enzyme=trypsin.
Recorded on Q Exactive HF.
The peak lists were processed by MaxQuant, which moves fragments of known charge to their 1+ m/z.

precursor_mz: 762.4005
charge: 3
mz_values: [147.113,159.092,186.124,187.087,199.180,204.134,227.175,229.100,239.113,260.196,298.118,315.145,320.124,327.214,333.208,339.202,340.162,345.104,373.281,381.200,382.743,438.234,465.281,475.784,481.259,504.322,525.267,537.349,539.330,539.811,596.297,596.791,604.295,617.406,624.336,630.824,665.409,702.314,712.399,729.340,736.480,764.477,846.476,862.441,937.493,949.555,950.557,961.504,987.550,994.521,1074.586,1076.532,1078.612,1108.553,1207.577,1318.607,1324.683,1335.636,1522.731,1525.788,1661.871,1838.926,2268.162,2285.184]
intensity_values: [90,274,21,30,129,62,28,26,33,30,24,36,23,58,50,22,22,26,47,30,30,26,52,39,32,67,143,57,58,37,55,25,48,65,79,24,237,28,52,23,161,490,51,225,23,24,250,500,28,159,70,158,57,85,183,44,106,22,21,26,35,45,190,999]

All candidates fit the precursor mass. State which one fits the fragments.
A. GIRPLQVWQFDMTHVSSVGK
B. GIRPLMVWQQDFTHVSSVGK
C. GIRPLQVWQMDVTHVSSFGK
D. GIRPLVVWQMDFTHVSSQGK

Choose C, GIRPLQVWQMDVTHVSSFGK.

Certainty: 99%
Fragment ions: y(1) = 147.113 | Imm-W = 159.092 | y(2)-H2O = 186.124 | y(2) = 204.134 | int(TH) = 239.113 | int(WQ) = 315.145 | b(3) = 327.214 | b(6)++ = 333.208 | int(PLQ) = 339.202 | y(7)++ = 381.200 | b(7)++ = 382.743 | y(4) = 438.234 | b(8)++ = 475.784 | y(9)++ = 481.259 | y(5) = 525.267 | b(5) = 537.349 | b(9)++ = 539.811 | y(11)++ = 604.295 | y(6) = 624.336 | b(6) = 665.409 | a(7) = 736.480 | b(7) = 764.477 | y(8) = 862.441 | b(8) = 950.557 | y(9) = 961.504 | y(10) = 1076.532 | b(9) = 1078.612 | y(11) = 1207.577 | y(12)-NH3 = 1318.607 | b(11) = 1324.683 | y(12) = 1335.636 | b(14) = 1661.871 | precursor = 2285.184